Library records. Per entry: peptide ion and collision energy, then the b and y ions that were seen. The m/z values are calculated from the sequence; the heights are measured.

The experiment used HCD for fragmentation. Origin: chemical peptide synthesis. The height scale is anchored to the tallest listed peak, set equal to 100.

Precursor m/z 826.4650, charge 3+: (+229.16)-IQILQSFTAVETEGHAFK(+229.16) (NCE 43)
343.254:32 "b1+";366.224:11 "y4++";
376.276:50 "y1+";394.734:4 "y5++";
459.256:1 "y6++";471.313:87 "b2+";
509.780:3 "y7++";523.344:75 "y2+";
574.301:2 "y8++";584.397:100 "b3+";
594.381:79 "y3+";697.481:74 "b4+";
731.440:14 "y4+";788.462:21 "y5+";
825.540:52 "b5+";912.572:28 "b6+";
917.504:7 "y6+";1018.552:9 "y7+";
1059.640:5 "b7+";1147.594:8 "y8+";
1160.688:8 "b8+";1231.725:6 "b9+";
1246.663:3 "y9+";1317.700:2 "y10+";
1330.793:2 "b10+";1418.748:1 "y11+"

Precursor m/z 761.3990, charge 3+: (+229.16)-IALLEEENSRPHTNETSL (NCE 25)
110.071:23 "immonium H";132.102:9 "y1+";
219.134:36 "y2+";320.182:8 "y3+";
343.254:16 "b1+";414.291:16 "b2+";
527.375:43 "b3+";563.267:3 "y5+";
628.305:5 "y11++";640.460:37 "b4+";
692.885:100 "b10++";741.412:13 "b11++";
769.502:34 "b5+"

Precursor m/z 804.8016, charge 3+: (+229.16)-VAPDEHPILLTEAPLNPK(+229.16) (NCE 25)
376.276:50 "y1+";473.328:50 "y2+";
544.801:50 "b8++";601.343:75 "b9++";
657.885:25 "b10++";772.930:75 "b12++";
797.508:100 "y5+";808.448:75 "b13++";
868.545:25 "y6+"

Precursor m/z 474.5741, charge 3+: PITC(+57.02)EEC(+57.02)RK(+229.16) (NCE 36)
211.144:6 "b2+";312.192:1 "b3+";
346.707:12 "y3++";376.276:9 "y1+";
411.229:5 "y4++";475.750:4 "y5++";
555.765:15 "y6++";606.289:100 "y7++";
662.831:45 "y8++"

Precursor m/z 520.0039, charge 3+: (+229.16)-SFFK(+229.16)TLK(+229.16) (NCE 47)
317.202:94 "b1+";376.276:100 "y1+";
464.271:62 "b2+";474.336:10 "y4++";
484.802:18 "b4++";489.360:46 "y2+";
535.326:15 "b5++";547.871:13 "y5++";
590.407:63 "y3+";591.868:6 "b6++";
611.339:37 "b3+";621.405:11 "y6++";
947.665:2 "y4+"

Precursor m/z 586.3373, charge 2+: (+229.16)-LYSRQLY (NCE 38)
182.081:51 "y1+";295.165:19 "y2+";
343.254:66 "b1+";375.229:100 "b4++";
423.224:4 "y3+";439.258:62 "b5++";
495.800:36 "b6++";506.318:62 "b2+";
579.325:9 "y4+";593.350:40 "b3+";
666.357:23 "y5+";749.451:28 "b4+";
829.420:51 "y6+"

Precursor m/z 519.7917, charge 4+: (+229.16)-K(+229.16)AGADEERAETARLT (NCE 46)
120.066:12 "y1+";233.150:5 "y2+";
294.218:11 "b1++";329.736:6 "b2++";
358.247:13 "b3++";389.251:3 "y3+";
393.766:11 "b4++";439.251:6 "b8+++";
451.279:100 "b5++";459.262:6 "y8++";
460.288:12 "y4+";462.930:1 "b9+++";
505.944:7 "b10+++";515.800:26 "b6++";
523.783:11 "y9++";539.626:7 "b11+++";
561.336:15 "y5+";563.305:9 "b12+++";
580.322:9 "b7++";587.428:1 "b1+";
588.304:7 "y10++";690.378:6 "y6+";
709.847:1 "y13++";758.412:1 "b10++";
761.415:10 "y7+";844.454:2 "b12++"

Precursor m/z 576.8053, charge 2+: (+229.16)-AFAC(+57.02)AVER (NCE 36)
175.119:100 "y1+";301.207:35 "b1+";
304.162:6 "y2+";403.230:4 "y3+";
448.276:20 "b2+";474.267:8 "y4+";
519.313:27 "b3+";634.298:10 "y5+";
679.344:44 "b4+";705.335:18 "y6+";
750.381:80 "b5+";849.449:35 "b6+";
852.403:35 "y7+";978.492:27 "b7+"

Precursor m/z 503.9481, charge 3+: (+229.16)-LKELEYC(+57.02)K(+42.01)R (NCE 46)
175.119:100 "y1+";345.224:26 "y2+";
471.349:84 "b2+";503.295:12 "b6++";
505.255:45 "y3+";600.392:66 "b3+";
668.318:56 "y4+";797.361:38 "y5+";
910.445:5 "y6+"

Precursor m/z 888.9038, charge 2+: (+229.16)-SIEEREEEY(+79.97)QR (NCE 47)
175.119:96 "y1+";303.178:13 "y2+";
317.202:100 "b1+";422.740:9 "b5++";
430.286:43 "b2+";467.171:2 "y6++";
487.261:4 "b6++";545.222:4 "y7++";
546.207:20 "y3+";551.783:6 "b7++";
559.329:56 "b3+";616.304:5 "b8++";
675.250:9 "y4+";688.371:29 "b4+";
804.292:5 "y5+";844.473:3 "b5+";
933.335:5 "y6+";973.515:2 "b6+";
1102.558:4 "b7+"

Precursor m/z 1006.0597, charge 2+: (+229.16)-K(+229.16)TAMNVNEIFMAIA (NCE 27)
203.139:2 "y2+";405.217:1 "y4+";
587.428:1 "b1+";609.357:3 "b7++";
673.879:35 "b8++";730.421:67 "b9++";
803.955:91 "b10++";869.475:63 "b11++";
890.553:1 "b4+";904.994:100 "b12++";
961.536:17 "b13++";1004.596:1 "b5+";
1103.665:2 "b6+";1217.708:2 "b7+";
1346.750:3 "b8+";1459.834:4 "b9+"